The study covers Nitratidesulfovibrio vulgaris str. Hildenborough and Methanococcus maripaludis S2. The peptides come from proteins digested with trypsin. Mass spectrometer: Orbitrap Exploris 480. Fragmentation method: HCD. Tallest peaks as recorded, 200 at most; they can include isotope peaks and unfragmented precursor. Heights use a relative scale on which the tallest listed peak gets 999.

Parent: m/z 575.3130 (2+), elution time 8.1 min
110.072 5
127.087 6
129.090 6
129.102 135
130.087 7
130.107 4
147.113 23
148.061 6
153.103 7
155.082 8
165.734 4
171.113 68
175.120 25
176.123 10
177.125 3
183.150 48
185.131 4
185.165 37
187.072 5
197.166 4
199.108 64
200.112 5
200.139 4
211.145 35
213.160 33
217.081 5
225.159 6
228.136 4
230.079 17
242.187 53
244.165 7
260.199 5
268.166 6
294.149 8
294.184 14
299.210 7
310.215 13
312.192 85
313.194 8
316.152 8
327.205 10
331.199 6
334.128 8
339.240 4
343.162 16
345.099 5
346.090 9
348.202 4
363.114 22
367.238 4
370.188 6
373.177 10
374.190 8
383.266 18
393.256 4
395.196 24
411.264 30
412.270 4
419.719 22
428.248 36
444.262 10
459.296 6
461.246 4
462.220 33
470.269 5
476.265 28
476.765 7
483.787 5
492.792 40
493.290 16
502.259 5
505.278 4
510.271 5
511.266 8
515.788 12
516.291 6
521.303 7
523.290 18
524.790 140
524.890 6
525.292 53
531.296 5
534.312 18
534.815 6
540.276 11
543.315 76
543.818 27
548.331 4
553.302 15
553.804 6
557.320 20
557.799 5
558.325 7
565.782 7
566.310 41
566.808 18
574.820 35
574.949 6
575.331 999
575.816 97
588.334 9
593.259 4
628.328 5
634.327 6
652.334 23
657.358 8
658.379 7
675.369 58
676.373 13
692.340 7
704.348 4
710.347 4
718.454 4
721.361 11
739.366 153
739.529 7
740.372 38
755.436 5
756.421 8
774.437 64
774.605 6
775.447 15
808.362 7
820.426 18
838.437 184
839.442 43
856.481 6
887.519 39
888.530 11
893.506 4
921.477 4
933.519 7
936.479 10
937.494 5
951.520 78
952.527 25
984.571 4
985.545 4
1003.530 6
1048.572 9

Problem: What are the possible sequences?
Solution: TPIVSEKTM(ox)K
Estimated probability: 0.99

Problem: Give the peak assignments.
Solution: 147.113: y1, 294.149: y2, 395.196: y3, 523.290: y4, 652.334: y5, 739.366: y6, 370.188: y6 2+, 838.437: y7, 419.719: y7 2+, 951.520: y8, 476.265: y8 2+, 1048.572: y9, 524.790: y9 2+, 199.108: b2, 312.192: b3, 411.264: b4, 755.436: b7, 856.481: b8, 502.259: b9 2+, 129.102: y1-H2O, 130.087: y1-NH3, 331.199: y3-CH4SO, 459.296: y4-CH4SO, 505.278: y4-H2O, 588.334: y5-CH4SO, 634.327: y5-H2O, 675.369: y6-CH4SO, 721.361: y6-H2O, 774.437: y7-CH4SO, 820.426: y7-H2O, 887.519: y8-CH4SO, 444.262: y8-CH4SO 2+, 984.571: y9-CH4SO, 492.792: y9-CH4SO 2+, 515.788: y9-H2O 2+, 294.184: b3-H2O, 171.113: a2, 383.266: a4, 543.315: prec-CH4SO 2+, 566.310: prec-H2O 2+, 183.150: int PI-CO, 185.165: int IV-CO, 211.145: int PI, 213.160: int IV, 217.081: int SE, 310.215: int PIV, 316.152: int VSE, 130.107: y1-H2O M+1, 200.112: b2 M+1, 313.194: b3 M+1, 412.270: b4 M+1, 476.765: y8 2+ M+1, 493.290: y9-CH4SO 2+ M+1, 516.291: y9-H2O 2+ M+1, 525.292: y9 2+ M+1, 543.818: prec-CH4SO 2+ M+1, 566.808: prec-H2O 2+ M+1, 676.373: y6-CH4SO M+1, 740.372: y6 M+1, 775.447: y7-CH4SO M+1, 839.442: y7 M+1, 888.530: y8-CH4SO M+1, 952.527: y8 M+1

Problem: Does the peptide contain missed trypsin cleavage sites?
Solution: The count is 1, after K7.

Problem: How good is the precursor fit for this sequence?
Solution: Taking 575.3128 as the calculated m/z, the error equals +0.3 ppm.